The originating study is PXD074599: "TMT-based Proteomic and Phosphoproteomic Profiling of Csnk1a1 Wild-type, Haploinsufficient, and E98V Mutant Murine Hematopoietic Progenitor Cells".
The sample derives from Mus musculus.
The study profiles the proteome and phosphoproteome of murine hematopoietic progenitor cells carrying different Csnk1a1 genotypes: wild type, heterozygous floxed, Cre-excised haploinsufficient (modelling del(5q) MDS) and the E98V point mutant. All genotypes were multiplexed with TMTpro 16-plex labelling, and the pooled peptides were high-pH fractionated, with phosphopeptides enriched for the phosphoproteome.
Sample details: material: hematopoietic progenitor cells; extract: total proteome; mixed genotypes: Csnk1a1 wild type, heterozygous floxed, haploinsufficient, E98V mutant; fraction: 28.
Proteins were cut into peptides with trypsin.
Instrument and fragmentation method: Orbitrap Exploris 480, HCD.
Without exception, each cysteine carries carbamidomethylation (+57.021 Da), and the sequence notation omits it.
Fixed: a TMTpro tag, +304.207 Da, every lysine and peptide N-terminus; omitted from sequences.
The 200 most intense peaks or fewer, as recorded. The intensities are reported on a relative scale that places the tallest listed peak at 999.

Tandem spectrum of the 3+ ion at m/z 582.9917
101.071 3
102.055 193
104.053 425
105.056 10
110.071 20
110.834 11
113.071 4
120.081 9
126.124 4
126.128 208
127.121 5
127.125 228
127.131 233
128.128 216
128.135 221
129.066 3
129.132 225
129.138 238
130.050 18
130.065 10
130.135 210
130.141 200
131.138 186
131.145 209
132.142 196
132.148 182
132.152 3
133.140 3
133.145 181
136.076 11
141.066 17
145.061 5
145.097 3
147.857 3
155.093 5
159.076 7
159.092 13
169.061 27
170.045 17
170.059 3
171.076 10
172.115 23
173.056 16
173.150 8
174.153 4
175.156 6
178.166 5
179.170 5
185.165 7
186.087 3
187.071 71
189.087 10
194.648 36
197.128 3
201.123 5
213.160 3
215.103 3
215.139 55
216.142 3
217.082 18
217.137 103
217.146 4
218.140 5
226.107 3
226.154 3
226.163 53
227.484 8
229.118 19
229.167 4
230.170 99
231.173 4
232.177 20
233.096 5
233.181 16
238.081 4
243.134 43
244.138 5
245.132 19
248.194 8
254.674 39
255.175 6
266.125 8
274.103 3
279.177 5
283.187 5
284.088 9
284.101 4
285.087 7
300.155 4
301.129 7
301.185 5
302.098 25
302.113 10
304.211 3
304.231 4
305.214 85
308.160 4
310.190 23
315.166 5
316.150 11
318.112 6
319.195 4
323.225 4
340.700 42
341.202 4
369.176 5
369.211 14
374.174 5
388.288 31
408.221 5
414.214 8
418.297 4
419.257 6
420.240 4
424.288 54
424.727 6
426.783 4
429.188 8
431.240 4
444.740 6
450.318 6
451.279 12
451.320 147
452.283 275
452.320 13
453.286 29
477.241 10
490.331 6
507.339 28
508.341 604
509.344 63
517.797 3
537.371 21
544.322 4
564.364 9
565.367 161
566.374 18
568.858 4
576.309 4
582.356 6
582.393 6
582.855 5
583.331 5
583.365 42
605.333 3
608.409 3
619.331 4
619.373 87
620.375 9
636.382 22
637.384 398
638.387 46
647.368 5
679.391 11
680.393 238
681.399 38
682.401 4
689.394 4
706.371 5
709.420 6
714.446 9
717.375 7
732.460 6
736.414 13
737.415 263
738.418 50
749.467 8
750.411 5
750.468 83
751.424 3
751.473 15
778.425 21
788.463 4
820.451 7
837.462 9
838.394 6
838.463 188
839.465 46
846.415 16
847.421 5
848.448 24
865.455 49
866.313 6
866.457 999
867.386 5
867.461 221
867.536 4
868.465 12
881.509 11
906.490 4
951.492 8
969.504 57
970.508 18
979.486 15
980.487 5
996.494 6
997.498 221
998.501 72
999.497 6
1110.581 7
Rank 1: FIDGEMLEGK
Confidence: 0.99
PTMs: only the fixed ones
Theoretical neutral mass: 1745.9519 Da
Precursor error: +0.8 ppm
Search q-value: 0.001
Observed mass: 1745.953 Da
Order not shown by the fragments: none
Identified fragments: 451.320 y1, 226.163 y1++, 508.341 y2, 254.674 y2++, 637.384 y3, 319.195 y3++, 750.468 y4, 881.509 y5, 452.283 b1, 565.367 b2, 680.393 b3, 737.415 b4, 866.457 b5, 997.498 b6, 1110.581 b7, 490.331 y2-H2O, 619.373 y3-H2O, 310.190 y3-H2O++, 732.460 y4-H2O, 848.448 b5-H2O, 979.486 b6-H2O, 424.288 a1, 537.371 a2, 709.420 a4, 838.463 a5, 969.504 a6, 145.061 int(DG-CO), 159.076 int(GE-CO), 169.061 int(GE-H2O), 173.056 int(DG), 187.071 int(GE), 201.123 int(ID-CO), 215.139 int(LE-CO), 217.137 int(ML-CO), 229.118 int(ID), 243.134 int(LE), 245.132 int(ML), 284.088 int(DGE-H2O), 300.155 int(LEG), 302.098 int(DGE), 318.112 int(GEM), 374.174 int(EML), 102.055 immonium E, 104.053 immonium M, 120.081 immonium F, 305.214 cleaved tag, 126.124 tag reporter, 126.128 tag reporter, 127.121 tag reporter, 127.125 tag reporter, 127.131 tag reporter, 128.128 tag reporter, 128.135 tag reporter, 129.132 tag reporter, 129.138 tag reporter, 130.135 tag reporter, 130.141 tag reporter, 131.138 tag reporter, 131.145 tag reporter, 132.142 tag reporter, 132.148 tag reporter, 132.152 tag reporter, 133.140 tag reporter, 133.145 tag reporter, 105.056 immonium M isotope, 216.142 int(LE-CO) isotope, 218.140 int(ML-CO) isotope, 244.138 int(LE) isotope, 255.175 y2++ isotope, 452.320 y1 isotope, 453.286 b1 isotope, 509.344 y2 isotope, 566.374 b2 isotope, 620.375 y3-H2O isotope, 638.387 y3 isotope, 681.399 b3 isotope, 682.401 b3 2nd isotope, 738.418 b4 isotope, 751.473 y4 isotope, 839.465 a5 isotope, 867.461 b5 isotope, 868.465 b5 2nd isotope, 970.508 a6 isotope, 980.487 b6-H2O isotope, 998.501 b6 isotope, 999.497 b6 2nd isotope